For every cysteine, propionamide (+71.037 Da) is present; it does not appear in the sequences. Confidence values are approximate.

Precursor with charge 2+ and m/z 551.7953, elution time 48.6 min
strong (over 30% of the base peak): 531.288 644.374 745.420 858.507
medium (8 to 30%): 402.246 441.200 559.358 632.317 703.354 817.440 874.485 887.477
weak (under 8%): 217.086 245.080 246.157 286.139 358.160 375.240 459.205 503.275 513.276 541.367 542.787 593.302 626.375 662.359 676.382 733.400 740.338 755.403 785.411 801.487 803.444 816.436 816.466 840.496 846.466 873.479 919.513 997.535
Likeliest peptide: DELTLEGVAR
Estimated probability: 99%
PTMs: none
Elemental formula: C46H79N13O18
Calculated mass: 1101.5666 Da
Mass error: +8.6 ppm
Intensity explained: 66%
Bond coverage: 6 of 9
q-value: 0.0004
Protein match: NAD-dependent protein deacetylase sirtuin-2 (SIRT2, Q8IXJ6)
Neutral mass: 1101.576 Da
Peptide ends: one end was not made by the enzyme
Interpreted peaks: 745.42: y7, 644.37: y6, 531.29: y5, 858.51: y8, 402.25: y4, 441.20: b4-H2O, 245.08: b2, 459.21: b4, 840.50: y8-H2O, 217.09: a2, 358.16: b3, 246.16: y2, 513.28: y5-H2O, 286.14: EGV internal, 542.79: prec-H2O^2

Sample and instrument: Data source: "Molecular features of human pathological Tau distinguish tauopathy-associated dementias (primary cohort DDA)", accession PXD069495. Sample: Homo sapiens. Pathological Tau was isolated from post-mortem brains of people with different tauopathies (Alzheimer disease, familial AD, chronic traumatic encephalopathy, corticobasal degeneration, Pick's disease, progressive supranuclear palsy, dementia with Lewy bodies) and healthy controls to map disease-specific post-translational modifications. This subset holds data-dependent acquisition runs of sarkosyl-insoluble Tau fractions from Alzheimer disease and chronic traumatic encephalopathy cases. Recorded for this sample: material: cerebral cortex; clinical group: Alzheimer disease; extract: sarkosyl-insoluble fraction. Enzyme: trypsin. The spectra were recorded on timsTOF Pro.